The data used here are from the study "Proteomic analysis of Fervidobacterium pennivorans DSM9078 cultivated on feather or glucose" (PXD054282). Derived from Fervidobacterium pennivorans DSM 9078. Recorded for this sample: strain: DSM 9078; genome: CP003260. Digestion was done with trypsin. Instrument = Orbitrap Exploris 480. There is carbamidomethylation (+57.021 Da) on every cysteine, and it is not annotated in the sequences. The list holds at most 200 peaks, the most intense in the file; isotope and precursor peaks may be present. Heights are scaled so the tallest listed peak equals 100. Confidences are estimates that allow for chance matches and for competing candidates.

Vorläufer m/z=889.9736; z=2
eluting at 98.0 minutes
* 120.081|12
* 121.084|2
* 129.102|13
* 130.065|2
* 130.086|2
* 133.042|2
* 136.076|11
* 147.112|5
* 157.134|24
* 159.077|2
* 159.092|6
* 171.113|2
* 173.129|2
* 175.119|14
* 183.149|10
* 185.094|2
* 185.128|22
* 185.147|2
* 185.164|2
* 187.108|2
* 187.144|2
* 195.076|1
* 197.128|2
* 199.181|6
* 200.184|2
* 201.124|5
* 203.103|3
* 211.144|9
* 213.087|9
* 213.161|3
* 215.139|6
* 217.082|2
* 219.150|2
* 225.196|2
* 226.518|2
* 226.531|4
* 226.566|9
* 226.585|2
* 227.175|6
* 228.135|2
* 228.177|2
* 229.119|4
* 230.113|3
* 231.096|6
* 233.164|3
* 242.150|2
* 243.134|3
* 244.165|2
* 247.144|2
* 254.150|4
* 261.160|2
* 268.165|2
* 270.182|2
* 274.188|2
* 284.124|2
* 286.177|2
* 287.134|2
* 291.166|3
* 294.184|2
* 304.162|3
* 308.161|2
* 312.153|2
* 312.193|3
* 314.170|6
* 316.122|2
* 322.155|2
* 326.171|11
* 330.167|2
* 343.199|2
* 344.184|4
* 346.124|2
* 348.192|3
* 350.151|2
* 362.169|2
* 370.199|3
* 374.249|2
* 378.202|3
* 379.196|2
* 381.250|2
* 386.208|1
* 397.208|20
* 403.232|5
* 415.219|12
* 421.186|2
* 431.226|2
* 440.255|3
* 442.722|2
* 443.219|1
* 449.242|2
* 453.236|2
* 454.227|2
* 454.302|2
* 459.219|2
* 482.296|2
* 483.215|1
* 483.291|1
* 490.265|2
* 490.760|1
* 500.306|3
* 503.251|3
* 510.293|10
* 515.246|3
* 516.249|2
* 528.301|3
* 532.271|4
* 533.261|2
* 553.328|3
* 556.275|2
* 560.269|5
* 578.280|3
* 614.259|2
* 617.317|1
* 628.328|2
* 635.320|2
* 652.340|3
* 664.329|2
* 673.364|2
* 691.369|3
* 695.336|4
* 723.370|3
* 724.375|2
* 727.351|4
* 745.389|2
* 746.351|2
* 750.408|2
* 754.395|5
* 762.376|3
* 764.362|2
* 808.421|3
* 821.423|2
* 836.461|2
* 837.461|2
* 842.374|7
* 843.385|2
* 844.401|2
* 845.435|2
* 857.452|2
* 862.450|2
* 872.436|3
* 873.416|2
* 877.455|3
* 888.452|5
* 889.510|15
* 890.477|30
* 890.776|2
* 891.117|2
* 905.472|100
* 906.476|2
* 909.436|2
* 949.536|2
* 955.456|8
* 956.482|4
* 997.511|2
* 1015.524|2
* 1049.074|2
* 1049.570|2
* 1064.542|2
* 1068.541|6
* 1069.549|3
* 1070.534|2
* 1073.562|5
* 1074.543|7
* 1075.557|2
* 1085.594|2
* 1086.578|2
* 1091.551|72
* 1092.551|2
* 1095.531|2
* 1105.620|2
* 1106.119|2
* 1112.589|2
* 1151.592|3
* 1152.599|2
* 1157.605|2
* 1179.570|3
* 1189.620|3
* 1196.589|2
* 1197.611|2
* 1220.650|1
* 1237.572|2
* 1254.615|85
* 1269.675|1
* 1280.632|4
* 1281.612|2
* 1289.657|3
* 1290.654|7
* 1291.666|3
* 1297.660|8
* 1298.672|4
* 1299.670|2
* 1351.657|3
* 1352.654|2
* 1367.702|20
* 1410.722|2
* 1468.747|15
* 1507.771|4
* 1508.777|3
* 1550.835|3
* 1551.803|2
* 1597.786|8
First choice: GTLPLTQLIDLCYSGK (90%)
Modified residues: only the fixed ones
Share of listed intensity explained: 12%
Bond coverage: 13 of 15
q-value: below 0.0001
Source protein: Probable butyrate kinase (buk, H9UAE4)
Location: 215-230
Ion assignments:
- 147.112: y1
- 291.166: y3
- 454.227: y4
- 614.259: y5
- 727.351: y6
- 842.374: y7
- 955.456: y8
- 1068.541: y9
- 1196.589: y10
- 1297.660: y11
- 1410.722: y12
- 1507.771: y13
- 754.395: y13++
- 159.077: b2
- 482.296: b5
- 129.102: y1-H2O
- 130.086: y1-NH3
- 187.108: y2-NH3
- 1179.570: y10-NH3
- 1280.632: y11-NH3
- 745.389: y13-H2O++
- 254.150: b3-H2O
- 244.165: a3
- 454.302: a5
- 133.042: imm(C(cam))
- 136.076: imm(Y)
- 843.385: y7 isotope
- 1069.549: y9 isotope
- 1298.672: y11 isotope
- 1299.670: y11 2nd isotope
- 1508.777: y13 isotope